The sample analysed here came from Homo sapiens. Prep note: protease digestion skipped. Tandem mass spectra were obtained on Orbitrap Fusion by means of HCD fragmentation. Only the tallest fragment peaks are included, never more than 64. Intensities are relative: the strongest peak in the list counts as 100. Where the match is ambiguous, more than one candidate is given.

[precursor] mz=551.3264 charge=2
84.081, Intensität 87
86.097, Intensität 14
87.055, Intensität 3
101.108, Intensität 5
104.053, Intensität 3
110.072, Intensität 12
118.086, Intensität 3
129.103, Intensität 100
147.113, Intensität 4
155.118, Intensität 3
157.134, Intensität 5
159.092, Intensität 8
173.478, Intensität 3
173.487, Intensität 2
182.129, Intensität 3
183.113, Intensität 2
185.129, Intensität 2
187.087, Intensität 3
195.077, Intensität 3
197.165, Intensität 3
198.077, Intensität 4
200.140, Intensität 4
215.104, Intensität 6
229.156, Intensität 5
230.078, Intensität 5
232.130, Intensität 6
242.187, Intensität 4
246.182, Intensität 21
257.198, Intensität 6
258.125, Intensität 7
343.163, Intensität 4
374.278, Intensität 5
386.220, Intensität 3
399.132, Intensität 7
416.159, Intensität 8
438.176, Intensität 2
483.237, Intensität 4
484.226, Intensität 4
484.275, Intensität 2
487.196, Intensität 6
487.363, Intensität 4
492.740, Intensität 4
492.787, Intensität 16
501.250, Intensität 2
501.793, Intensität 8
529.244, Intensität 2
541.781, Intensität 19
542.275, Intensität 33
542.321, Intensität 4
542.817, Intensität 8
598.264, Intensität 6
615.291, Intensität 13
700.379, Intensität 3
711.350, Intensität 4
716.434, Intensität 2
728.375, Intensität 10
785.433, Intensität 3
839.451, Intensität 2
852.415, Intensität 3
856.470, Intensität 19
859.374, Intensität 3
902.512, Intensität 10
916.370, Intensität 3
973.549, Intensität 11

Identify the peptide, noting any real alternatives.
KAWNDIKKV
Chance of being right: 0.99

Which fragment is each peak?
Imm-K-NH3 84.081
Imm-L/I 86.097
Imm-N 87.055
a1 101.108
y1 118.086
Imm-W 159.092
b2-H2O 182.129
b2-NH3 183.113
b2 200.140
y2-NH3 229.156
y2 246.182
int. NDI 343.163
y3 374.278
b3 386.220
int. WND 416.159
b4-NH3 483.237
b8-NH3^2 484.275
int. AWND 487.196
y4 487.363
b8^2 492.787
int. WNDI 529.244
prec-H2O^2 542.321
prec-NH3^2 542.817
b5-NH3 598.264
b5 615.291
a6 700.379
b6-NH3 711.350
y6 716.434
b6 728.375
b7-NH3 839.451
b7 856.470
y7 902.512
y8 973.549

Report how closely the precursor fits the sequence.
Expected m/z 551.3244; deviation +3.6 ppm.

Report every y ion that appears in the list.
y1, y2, y3, y4, y6, y7 and y8.

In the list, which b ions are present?
b2, b3, b5, b6, b7 and b8.